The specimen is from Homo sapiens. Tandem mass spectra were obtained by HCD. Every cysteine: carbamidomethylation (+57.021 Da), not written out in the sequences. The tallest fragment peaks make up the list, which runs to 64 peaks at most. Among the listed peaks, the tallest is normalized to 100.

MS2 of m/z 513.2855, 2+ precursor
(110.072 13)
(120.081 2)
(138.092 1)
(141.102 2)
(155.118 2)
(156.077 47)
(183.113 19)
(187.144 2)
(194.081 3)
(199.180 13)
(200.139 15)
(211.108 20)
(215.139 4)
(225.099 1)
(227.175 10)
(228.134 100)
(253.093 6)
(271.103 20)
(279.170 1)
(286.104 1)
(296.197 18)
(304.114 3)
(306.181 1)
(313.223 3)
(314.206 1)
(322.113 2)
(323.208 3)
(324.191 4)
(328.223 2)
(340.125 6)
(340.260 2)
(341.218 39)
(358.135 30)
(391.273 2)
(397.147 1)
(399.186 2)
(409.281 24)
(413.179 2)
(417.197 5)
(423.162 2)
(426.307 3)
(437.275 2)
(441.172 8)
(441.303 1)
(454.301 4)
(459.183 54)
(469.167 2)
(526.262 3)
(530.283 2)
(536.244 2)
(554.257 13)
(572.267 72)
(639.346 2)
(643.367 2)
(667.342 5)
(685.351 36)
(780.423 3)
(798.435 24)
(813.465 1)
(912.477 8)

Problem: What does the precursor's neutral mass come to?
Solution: From (m/z − 1.00728) × 2 we get 1024.556 Da.

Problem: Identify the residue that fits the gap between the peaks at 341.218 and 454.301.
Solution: That is a gap of 113.083, so it matches leucine or isoleucine (L/I) (residue mass 113.084).

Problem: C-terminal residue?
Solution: H, histidine.

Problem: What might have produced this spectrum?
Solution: LNLIITSDH (0.99)

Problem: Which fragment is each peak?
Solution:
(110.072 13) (imm H)
(120.081 2) (?)
(138.092 1) (?)
(141.102 2) (?)
(155.118 2) (?)
(156.077 47) (y1)
(183.113 19) (?)
(187.144 2) (internal-IT-CO)
(194.081 3) (?)
(199.180 13) (internal-LI-CO)
(200.139 15) (a2)
(211.108 20) (b2-NH3)
(215.139 4) (internal-IT)
(225.099 1) (?)
(227.175 10) (internal-LI)
(228.134 100) (b2)
(253.093 6) (y2-H2O)
(271.103 20) (y2)
(279.170 1) (?)
(286.104 1) (internal-TSD-H2O)
(296.197 18) (?)
(304.114 3) (internal-TSD)
(306.181 1) (?)
(313.223 3) (a3)
(314.206 1) (?)
(322.113 2) (?)
(323.208 3) (b3-H2O)
(324.191 4) (b3-NH3)
(328.223 2) (internal-IIT)
(340.125 6) (y3-H2O)
(340.260 2) (internal-LII)
(341.218 39) (b3)
(358.135 30) (y3)
(391.273 2) (?)
(397.147 1) (?)
(399.186 2) (?)
(409.281 24) (?)
(413.179 2) (?)
(417.197 5) (internal-ITSD)
(423.162 2) (?)
(426.307 3) (a4)
(437.275 2) (b4-NH3)
(441.172 8) (y4-H2O)
(441.303 1) (?)
(454.301 4) (b4)
(459.183 54) (y4)
(469.167 2) (?)
(526.262 3) (?)
(530.283 2) (?)
(536.244 2) (?)
(554.257 13) (y5-H2O)
(572.267 72) (y5)
(639.346 2) (?)
(643.367 2) (?)
(667.342 5) (y6-H2O)
(685.351 36) (y6)
(780.423 3) (y7-H2O)
(798.435 24) (y7)
(813.465 1) (?)
(912.477 8) (y8)

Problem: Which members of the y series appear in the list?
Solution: y1, y2, y3, y4, y5, y6, y7 and y8.